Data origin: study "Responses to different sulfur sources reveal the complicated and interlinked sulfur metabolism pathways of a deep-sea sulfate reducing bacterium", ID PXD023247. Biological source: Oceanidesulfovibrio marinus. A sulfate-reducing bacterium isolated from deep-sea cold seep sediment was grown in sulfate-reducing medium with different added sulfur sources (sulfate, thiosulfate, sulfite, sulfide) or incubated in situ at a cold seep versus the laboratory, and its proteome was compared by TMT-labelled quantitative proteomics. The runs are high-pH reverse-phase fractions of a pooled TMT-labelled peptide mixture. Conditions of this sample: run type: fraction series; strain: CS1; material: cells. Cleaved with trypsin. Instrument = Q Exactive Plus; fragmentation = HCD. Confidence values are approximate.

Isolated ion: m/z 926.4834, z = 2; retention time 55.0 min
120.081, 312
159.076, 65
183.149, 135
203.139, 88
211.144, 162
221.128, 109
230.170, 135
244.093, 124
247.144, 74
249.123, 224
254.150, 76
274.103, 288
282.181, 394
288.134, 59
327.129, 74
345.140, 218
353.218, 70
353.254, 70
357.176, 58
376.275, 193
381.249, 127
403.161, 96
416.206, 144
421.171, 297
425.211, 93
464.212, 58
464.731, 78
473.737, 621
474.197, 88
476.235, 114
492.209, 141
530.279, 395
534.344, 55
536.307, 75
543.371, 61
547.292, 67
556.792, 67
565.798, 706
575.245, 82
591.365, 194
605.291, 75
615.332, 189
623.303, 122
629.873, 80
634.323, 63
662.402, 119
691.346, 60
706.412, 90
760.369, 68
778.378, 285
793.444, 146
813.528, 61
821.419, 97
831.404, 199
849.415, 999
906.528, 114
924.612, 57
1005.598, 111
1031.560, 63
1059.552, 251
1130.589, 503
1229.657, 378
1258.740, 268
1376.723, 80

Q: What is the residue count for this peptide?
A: Length: 17 residues.

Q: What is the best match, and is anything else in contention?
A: [TMT6plex]-DTTSGSAPLAVFTGDAL
Confidence: high, 99%

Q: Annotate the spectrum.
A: 849.415: b7 | 1130.589: b10 | 282.181: int. APL | 1229.657: b11 | 120.081: imm F | 421.171: int. FTGD | 274.103: int. TGD | 778.378: b6 | 1059.552: b9 | 345.140: int. TGDA | 831.404: b7-H2O | 230.170: cleaved tag | 381.249: int. PLAV | 244.093: int. GDA | 623.303: y6 | 476.235: y5 | 821.419: a7 | 203.139: y2 | 1376.723: b12 | 605.291: y6-H2O | 353.218: int. APLA | 760.369: b6-H2O | 547.292: b3 | 1031.560: a9 | 634.323: b4 | 691.346: b5 | 357.176: y4-H2O

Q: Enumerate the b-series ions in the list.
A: b3, b4, b5, b6, b7, b9, b10, b11 and b12.

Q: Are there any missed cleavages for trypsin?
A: Count: 0.

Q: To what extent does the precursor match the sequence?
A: With a calculated m/z of 926.4805, the error comes to +3.1 ppm.

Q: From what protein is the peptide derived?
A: MBL fold metallo-hydrolase (E8L03_16055, A0ABX6NMV6), residues 120 to 136 (shared; other genes: 1).